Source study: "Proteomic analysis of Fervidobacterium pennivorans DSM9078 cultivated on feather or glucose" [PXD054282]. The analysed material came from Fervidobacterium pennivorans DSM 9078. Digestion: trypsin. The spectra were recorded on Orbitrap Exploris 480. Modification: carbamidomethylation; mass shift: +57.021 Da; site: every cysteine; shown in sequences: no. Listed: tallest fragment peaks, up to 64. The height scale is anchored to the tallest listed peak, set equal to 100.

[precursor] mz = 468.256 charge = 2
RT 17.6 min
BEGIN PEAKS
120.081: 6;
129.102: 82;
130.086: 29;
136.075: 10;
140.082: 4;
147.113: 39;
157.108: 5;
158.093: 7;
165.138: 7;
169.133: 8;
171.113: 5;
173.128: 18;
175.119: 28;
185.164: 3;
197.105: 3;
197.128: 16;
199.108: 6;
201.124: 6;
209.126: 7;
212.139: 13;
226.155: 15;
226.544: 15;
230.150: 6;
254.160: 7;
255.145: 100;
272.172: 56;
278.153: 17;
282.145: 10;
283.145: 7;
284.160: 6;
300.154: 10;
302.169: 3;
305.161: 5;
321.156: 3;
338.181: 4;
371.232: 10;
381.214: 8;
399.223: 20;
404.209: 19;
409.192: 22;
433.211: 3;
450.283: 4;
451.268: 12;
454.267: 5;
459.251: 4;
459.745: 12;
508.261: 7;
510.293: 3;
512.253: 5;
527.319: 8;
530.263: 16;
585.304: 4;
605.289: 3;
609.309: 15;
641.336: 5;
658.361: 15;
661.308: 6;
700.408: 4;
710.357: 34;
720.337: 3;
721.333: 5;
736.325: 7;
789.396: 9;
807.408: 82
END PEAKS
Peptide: KPTTVMMK
ID confidence: secure
Modifications: none; Matched intensity: 55%; Bonds covered: 7 of 7; Species: Fervidobacterium pennivorans; Measured neutral mass: 934.497 Da; Stretches of unproven order: none
Fragment annotation: y1 at 147.11 | y2 at 278.15 | y3 at 409.19 | y4 at 508.26 | y5 at 609.31 | y5(2+) at 305.16 | y6 at 710.36 | y7 at 807.41 | y7(2+) at 404.21 | b2 at 226.16 | b5 at 527.32 | b6 at 658.36 | b7 at 789.40 | y1-H2O at 129.10 | y1-NH3 at 130.09 | b2-NH3 at 209.13 | b5-NH3 at 510.29 | b6-NH3 at 641.34 | precursor-H2O(2+) at 459.25 | precursor-NH3(2+) at 459.75 | internal PTT-H2O at 282.15 | internal TTV-H2O at 284.16 | internal PTT at 300.15 | internal TTV at 302.17 | internal PTTV at 399.22 | internal TTVM at 433.21 | internal PTTVM at 530.26 | internal PTTVMM at 661.31